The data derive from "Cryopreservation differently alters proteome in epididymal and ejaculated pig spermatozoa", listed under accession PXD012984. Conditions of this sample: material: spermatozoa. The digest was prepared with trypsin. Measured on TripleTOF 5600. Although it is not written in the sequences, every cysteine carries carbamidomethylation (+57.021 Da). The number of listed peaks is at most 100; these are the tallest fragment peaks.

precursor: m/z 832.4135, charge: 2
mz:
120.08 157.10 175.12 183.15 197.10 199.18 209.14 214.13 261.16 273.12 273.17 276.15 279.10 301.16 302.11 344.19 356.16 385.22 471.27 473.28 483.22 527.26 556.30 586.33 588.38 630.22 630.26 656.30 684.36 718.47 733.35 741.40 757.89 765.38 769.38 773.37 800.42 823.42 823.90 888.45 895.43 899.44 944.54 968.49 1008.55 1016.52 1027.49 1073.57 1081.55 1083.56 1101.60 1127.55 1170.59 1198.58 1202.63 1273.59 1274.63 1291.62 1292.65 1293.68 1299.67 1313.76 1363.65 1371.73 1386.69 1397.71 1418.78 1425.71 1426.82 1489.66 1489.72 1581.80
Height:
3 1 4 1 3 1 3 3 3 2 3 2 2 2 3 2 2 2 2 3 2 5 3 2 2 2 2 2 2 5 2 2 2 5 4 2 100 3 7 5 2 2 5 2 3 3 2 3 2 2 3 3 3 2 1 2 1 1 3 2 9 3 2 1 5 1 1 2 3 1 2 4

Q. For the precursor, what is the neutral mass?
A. 1662.812 Da. Working: subtract the proton mass 1.00728 from the m/z, then multiply by 2.

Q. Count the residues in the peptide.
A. It contains 14 residues.

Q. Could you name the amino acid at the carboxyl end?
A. R, that is, arginine.

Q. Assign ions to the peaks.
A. Imm-F (120.08) | y1 (175.12) | b2-NH3 (197.10) | b2 (214.13) | b3 (301.16) | y3-NH3 (385.22) | y4 (473.28) | b5 (527.26) | b6 (656.30) | b7 (769.38) | prec-CH4SO++ (800.42) | prec-H2O++ (823.42) | prec-NH3++ (823.90) | y7 (895.43) | b8-NH3 (899.44) | y8 (1008.55) | b9-NH3 (1027.49) | y9-CH4SO (1073.57) | b10-CH4SO (1127.55) | y11-CH4SO (1299.67) | y11 (1363.65) | y12-CH4SO (1386.69) | b13-CH4SO (1425.71) | b13 (1489.72)

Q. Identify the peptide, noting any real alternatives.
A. GRSPEEIFQM[Oxidation]ALNR
Conf.: confident